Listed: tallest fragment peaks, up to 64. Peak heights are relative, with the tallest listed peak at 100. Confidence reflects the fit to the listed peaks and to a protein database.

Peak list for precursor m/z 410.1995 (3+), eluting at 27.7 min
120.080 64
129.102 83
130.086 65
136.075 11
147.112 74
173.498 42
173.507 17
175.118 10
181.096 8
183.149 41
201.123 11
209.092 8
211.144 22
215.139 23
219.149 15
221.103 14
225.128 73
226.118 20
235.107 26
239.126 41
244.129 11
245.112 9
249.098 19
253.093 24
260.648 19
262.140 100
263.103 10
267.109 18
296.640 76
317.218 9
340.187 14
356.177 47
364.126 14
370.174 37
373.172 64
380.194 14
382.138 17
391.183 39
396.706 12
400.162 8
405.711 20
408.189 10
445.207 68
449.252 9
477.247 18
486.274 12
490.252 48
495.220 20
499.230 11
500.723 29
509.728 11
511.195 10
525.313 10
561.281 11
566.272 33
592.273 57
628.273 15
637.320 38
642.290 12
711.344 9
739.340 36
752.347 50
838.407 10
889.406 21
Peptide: PLEHDFVEDK (high, 99%)
Elemental formula: C55H81N13O19
Monoisotopic mass: 1227.5772 Da
Mass error: -0.4 ppm
Explained intensity: 76%
Termini: one end was not made by the enzyme
Stretches of unproven order: none
Peak labels: 262.140 [y_2]; 129.102 [y_1-H2O]; 296.640 [b_5(2+)]; 147.112 [y_1]; 445.207 [y_7(2+)]; 130.086 [y_1-NH3]; 120.080 [imm F]; 373.172 [y_3-H2O]; 592.273 [b_5]; 752.347 [y_6]; 490.252 [y_4]; 183.149 [a_2]; 239.126 [b_4(2+)]; 391.183 [y_3]; 637.320 [y_5]; 370.174 [b_6(2+)]; 739.340 [b_6]; 566.272 [y_9(2+)]; 500.723 [y_8-H2O(2+)]; 235.107 [int(DF-CO)]; 253.093 [int(HD)]; 211.144 [b_2]; 889.406 [y_7]; 495.220 [int(LEHD)]; 249.098 [int(EH-H2O)]; 267.109 [int(EH)]; 477.247 [b_4]; 382.138 [int(EHD)]; 380.194 [int(LEH)]; 364.126 [int(EHD-H2O)]; 340.187 [b_3]; 244.129 [y_2-H2O]; 499.230 [int(HDFV)]; 509.728 [y_8(2+)]; 263.103 [int(DF)]; 838.407 [b_7]; 711.344 [a_6]; 449.252 [a_4]; 245.112 [y_2-NH3]; 400.162 [int(HDF)]

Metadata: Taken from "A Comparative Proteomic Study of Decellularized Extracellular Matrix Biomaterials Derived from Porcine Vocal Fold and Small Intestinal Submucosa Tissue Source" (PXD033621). The origin of the sample is Sus scrofa. Conditions of this sample: material: vocal fold; treatment: native (not decellularized). Protease used: trypsin. Analysis was carried out on Orbitrap Fusion.